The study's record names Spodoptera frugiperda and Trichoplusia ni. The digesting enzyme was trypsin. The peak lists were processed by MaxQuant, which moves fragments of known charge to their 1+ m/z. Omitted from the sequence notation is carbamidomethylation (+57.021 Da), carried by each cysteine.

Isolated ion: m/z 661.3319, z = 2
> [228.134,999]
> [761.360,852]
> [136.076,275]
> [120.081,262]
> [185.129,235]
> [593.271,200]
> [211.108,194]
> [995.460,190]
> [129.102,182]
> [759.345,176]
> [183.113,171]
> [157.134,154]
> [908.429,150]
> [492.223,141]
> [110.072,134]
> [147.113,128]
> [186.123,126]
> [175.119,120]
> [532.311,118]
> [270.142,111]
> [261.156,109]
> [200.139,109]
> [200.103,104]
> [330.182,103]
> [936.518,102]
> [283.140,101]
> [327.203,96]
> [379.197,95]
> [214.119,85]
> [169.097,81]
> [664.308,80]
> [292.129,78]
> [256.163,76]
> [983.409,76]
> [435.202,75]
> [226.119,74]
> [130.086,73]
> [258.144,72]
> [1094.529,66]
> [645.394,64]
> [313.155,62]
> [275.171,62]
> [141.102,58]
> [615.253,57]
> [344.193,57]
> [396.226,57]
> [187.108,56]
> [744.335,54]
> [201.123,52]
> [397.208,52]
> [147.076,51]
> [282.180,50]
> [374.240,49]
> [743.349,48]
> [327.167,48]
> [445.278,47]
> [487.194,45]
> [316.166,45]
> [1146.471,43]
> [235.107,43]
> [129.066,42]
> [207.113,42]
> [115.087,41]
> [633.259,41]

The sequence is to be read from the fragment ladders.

Precursor (2+) at m/z 661.3319: neutral mass 1320.649 Da.

y series, C-terminal end first, starting from the mass of water plus a proton (19.018):
y1 147.113: +128.095 = K
y2 275.171: +128.058 = Q
y3 435.202: +160.031 = C(+57.02)
y4 492.223: +57.021 = G
y5 593.271: +101.048 = T
y6 664.308: +71.037 = A
y7 761.360: +97.052 = P
y8 908.429: +147.069 = F
y9 995.460: +87.031 = S
y10 1094.529: +99.069 = V
Taking the last y ion from MH+ leaves 227.13 = a gap that could be A + R, or L/I + N, or Q + V

b series, reading in from the N-terminus, initial value a proton (1.007):
b2 228.134: +227.127 = a gap that could be A + R, or L/I + N, or Q + V
b3 327.203: +99.069 = V

That gives <gap 227.127>VSFPATGCQK; these steps do not settle the rest.

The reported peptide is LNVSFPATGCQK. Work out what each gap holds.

Gap 227.127 -> LN (227.127)
Calculated mass 1320.650 Da; observed 1320.649 Da.

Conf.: near certain
Peak annotations: 147.113 (y1), 275.171 (y2), 435.202 (y3), 492.223 (y4), 593.271 (y5), 664.308 (y6), 761.360 (y7), 908.429 (y8), 995.460 (y9), 1094.529 (y10), 228.134 (b2), 327.203 (b3), 129.102 (y1-H2O), 130.086 (y1-NH3), 258.144 (y2-NH3), 743.349 (y7-H2O), 744.335 (y7-NH3), 211.108 (b2-NH3), 396.226 (b4-H2O), 397.208 (b4-NH3), 200.139 (a2), 141.102 (internal PA-CO), 169.097 (internal PA), 186.123 (internal NV-CO), 187.108 (internal VS), 207.113 (internal SF-CO), 214.119 (internal NV), 235.107 (internal SF), 270.142 (internal PAT), 316.166 (internal FPA), 327.167 (internal PATG), 487.194 (internal PATGC), 615.253 (internal PATGCQ), 120.081 (imm. F)